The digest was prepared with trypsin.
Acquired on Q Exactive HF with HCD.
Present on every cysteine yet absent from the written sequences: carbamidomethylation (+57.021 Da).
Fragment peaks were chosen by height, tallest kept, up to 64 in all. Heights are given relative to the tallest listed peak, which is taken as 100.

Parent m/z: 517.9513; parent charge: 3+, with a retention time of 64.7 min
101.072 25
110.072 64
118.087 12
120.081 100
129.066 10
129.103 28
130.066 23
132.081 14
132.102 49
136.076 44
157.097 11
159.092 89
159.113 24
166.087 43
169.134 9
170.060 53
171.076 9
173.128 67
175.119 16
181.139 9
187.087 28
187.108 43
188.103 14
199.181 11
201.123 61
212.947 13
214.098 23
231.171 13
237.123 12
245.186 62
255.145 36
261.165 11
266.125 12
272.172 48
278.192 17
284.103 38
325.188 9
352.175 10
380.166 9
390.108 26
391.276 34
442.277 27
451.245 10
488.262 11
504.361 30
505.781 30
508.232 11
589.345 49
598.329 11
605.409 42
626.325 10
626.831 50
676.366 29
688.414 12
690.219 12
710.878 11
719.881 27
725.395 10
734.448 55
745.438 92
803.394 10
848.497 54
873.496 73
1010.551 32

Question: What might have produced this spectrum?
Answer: ISVGGQHQGVFGLPR
ID confidence: firm

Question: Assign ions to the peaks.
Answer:
101.072,Q immonium
110.072,H immonium
120.081,F immonium
129.103,int VG-28
157.097,int VG
159.113,int SV-28
173.128,a2
175.119,y1
187.108,int SV
201.123,b2
255.145,y2-17
266.125,int QH
272.172,y2
380.166,int GGQH
442.277,y4
451.245,y13(3+)
505.781,y9(2+)
589.345,y5
626.831,y12(2+)
676.366,y13(2+)
688.414,y6
710.878,y14-18(2+)
719.881,y14(2+)
745.438,y7
873.496,y8
1010.551,y9